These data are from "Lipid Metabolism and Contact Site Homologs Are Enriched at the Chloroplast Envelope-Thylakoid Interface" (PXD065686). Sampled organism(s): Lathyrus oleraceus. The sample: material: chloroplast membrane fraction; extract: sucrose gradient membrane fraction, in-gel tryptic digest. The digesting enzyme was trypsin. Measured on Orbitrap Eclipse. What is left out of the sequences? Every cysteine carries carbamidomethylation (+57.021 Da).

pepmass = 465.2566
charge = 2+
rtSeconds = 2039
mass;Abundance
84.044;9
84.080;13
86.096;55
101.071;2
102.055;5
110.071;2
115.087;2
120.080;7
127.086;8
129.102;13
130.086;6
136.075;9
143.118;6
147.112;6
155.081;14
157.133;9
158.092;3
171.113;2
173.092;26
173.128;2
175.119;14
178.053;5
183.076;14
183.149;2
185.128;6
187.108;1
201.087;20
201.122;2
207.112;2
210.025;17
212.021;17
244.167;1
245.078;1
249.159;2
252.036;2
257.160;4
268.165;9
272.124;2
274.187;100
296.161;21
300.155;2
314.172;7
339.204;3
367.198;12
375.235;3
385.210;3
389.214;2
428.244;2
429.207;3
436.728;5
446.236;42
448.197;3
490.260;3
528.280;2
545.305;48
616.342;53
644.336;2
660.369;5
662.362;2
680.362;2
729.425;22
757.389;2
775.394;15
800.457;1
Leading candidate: EALAVGDVR (almost certain)
Mass error: +0.9 ppm | Backbone bonds with an ion: 8 of 8 | From protein: FAD synthase (KIW84_066304, A0A9D4WHN6) | Position in protein: 274-282 | Residues whose order the peaks leave open: none
Marked peaks: 84.04 [imm(E-H2O)], 86.10 [imm(L/I)], 102.06 [a1], 143.12 [int AV-CO], 157.13 [int AL-CO], 158.09 [y1-NH3], 171.11 [int AV], 173.09 [a2], 175.12 [y1], 183.08 [b2-H2O], 185.13 [int AL], 201.09 [b2], 257.16 [y2-NH3], 272.12 [int VGD], 274.19 [y2], 296.16 [b3-H2O], 314.17 [b3], 367.20 [b4-H2O], 385.21 [b4], 389.21 [y3], 429.21 [y4-NH3], 446.24 [y4], 528.28 [y5-NH3], 545.31 [y5], 616.34 [y6], 729.43 [y7], 800.46 [y8]